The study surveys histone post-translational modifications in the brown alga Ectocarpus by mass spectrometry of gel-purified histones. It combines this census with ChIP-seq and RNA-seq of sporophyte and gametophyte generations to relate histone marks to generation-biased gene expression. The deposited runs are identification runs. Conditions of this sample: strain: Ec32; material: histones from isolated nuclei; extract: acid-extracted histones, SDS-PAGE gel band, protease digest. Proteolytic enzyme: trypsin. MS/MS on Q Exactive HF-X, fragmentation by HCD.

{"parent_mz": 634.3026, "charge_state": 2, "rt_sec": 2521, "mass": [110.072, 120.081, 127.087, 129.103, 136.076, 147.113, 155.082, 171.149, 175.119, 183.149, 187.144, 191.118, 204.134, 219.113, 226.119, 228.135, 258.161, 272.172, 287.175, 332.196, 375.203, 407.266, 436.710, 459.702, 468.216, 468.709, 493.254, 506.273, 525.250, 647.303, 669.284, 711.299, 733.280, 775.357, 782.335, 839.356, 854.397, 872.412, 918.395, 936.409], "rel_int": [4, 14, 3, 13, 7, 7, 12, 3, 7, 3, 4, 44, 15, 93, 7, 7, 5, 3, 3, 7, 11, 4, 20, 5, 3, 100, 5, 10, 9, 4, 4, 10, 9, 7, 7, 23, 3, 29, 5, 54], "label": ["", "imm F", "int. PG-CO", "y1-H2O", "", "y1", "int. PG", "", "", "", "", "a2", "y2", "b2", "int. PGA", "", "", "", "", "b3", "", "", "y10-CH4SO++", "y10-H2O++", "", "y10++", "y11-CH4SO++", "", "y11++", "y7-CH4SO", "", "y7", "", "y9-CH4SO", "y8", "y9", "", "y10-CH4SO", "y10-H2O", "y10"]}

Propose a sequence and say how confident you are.
AFLPGAGSM(ox)TN(deam)GK
Probability: 95%